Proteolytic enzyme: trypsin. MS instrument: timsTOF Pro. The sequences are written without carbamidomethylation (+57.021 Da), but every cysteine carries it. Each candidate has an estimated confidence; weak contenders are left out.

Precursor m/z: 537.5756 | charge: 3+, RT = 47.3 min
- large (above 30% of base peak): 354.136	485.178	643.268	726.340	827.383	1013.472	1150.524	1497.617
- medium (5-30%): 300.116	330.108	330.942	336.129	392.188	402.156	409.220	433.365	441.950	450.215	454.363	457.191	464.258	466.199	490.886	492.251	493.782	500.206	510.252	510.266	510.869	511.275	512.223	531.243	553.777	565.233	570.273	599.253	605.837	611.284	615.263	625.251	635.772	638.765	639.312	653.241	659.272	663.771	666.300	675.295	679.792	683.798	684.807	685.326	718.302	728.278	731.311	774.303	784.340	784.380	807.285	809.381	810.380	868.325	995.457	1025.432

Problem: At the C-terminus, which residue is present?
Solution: That is arginine (R).

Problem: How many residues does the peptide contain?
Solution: Its length is 13 residues.

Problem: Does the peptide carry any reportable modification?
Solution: Modifications to report: none.

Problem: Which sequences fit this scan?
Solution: LMTDHWTSETFSR (confidence 99%)

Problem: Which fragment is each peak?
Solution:
  827.383 y7+
  1013.472 y8+
  1150.524 y9+
  726.340 y6+
  1497.617 y12+
  485.178 int. MTDH
  639.312 y5+
  675.295 b11++
  995.457 y8-H2O+
  512.223 int. HWTS
  409.220 y3+
  784.340 b6+
  492.251 y4-H2O+
  809.381 y7-H2O+
  510.266 y4+
  666.300 b11-H2O++
  683.798 y11++
  392.188 y3-NH3+

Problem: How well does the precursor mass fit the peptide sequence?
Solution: Theory gives m/z 537.5804; the error is then -9.0 ppm.

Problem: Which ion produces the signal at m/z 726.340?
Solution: Ion: y6+. m/z: 726.340. Corresponds to the last 6 residues (SETFSR), charge 1+.